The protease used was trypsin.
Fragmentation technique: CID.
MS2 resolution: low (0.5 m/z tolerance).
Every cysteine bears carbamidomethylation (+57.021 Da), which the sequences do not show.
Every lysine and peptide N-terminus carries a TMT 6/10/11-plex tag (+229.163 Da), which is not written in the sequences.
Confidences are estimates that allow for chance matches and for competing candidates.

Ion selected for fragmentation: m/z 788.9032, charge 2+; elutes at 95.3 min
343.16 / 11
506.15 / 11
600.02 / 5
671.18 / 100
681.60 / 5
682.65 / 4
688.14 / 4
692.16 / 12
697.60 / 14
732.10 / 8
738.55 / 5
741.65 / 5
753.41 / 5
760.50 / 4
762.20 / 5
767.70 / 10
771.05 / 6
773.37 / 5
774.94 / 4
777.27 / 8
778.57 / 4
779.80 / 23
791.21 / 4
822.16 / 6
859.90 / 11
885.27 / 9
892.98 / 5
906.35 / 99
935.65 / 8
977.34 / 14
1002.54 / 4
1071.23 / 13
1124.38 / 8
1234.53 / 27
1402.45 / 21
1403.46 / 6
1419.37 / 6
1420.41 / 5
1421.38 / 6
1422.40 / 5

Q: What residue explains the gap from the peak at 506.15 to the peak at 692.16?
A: The interval measures 186.01 and matches tryptophan (W), residue mass 186.08.

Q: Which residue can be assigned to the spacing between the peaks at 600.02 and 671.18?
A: The gap amounts to 71.16; the matching residue is alanine (A) at residue mass 71.04.

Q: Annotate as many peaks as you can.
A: y4 at 600.02, y5 at 671.18, y7 at 885.27, y8 at 1071.23, y9 at 1234.53, b1 at 343.16, b2 at 506.15, b3 at 692.16, b4 at 791.21, b5 at 906.35, b6 at 977.34, b7 at 1124.38, b9 at 1402.45, b4-H2O at 773.37, precursor-H2O²⁺ at 779.80, b9+i at 1403.46

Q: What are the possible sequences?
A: LYWVDAFYDR
Confidence: very strong, 99%